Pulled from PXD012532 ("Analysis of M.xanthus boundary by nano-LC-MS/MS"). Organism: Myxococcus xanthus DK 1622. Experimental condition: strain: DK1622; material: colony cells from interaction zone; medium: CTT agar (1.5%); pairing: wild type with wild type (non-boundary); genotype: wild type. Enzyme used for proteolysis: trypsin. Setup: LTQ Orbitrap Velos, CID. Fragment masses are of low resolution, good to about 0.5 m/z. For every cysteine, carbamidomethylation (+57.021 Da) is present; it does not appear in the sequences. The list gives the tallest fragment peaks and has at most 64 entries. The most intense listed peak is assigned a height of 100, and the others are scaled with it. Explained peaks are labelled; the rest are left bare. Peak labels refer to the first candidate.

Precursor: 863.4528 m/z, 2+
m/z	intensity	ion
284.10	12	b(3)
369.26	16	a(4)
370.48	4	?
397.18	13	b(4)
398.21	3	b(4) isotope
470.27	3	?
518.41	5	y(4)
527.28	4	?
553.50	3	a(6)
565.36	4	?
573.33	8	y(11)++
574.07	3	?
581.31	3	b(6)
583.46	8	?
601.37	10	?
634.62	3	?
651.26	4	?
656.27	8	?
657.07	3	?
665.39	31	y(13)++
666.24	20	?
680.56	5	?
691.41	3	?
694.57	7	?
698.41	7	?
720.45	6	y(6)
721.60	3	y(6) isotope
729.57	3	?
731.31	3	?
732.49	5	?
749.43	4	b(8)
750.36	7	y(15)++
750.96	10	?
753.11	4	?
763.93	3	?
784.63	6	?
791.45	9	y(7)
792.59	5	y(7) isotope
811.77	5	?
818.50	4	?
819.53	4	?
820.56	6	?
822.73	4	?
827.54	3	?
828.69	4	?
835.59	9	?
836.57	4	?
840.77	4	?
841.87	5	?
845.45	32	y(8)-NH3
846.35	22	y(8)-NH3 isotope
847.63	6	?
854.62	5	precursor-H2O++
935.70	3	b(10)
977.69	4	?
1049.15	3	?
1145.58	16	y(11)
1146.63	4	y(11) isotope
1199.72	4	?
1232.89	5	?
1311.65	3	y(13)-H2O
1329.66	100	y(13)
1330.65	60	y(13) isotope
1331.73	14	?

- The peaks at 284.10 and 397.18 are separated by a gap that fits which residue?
  The gap comes to 113.08. The residue that fits is leucine or isoleucine (L/I), residue mass 113.08.

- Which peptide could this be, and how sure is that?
  LLGLPSPADAASDELTR
Reliability: 0.99
Also possible: -

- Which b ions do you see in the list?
  b3, b4, b6, b8 and b10.

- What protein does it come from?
  Heme ABC exporter, ATP-binding protein CcmA (ccmA, Q1D7B6), residues 109 to 125.

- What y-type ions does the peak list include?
  y4, y6, y7, y11, y13 and y15.